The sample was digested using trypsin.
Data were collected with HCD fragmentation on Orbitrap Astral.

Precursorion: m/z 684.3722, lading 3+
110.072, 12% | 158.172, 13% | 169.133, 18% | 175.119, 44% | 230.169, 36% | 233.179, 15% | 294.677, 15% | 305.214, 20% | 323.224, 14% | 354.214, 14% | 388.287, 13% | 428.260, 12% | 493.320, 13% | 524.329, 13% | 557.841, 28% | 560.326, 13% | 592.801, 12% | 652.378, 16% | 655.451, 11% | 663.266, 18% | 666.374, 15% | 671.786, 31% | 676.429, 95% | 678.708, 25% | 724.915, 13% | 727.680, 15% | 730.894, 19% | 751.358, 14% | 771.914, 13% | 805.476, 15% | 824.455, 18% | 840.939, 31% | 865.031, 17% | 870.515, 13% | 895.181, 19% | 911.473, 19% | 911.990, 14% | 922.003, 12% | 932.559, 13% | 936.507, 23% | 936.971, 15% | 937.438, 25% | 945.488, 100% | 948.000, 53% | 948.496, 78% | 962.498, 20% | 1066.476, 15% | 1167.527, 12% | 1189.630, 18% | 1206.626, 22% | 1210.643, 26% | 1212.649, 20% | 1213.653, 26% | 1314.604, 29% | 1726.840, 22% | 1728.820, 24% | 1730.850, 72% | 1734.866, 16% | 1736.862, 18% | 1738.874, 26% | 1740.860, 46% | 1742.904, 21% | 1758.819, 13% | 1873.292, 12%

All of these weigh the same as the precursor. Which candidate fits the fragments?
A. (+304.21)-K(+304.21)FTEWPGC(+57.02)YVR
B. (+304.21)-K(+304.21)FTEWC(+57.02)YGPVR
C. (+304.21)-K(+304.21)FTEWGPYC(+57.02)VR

The answer is B.

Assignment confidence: almost certain
Explained peaks:
175.119	y1
305.214	intact tag
354.214	y3-NH3
428.260	y4
493.320	b3²⁺
557.841	b4²⁺
730.894	b6²⁺
751.358	y6
840.939	b8²⁺
937.438	y7
1066.476	y8
1167.527	y9
1314.604	y10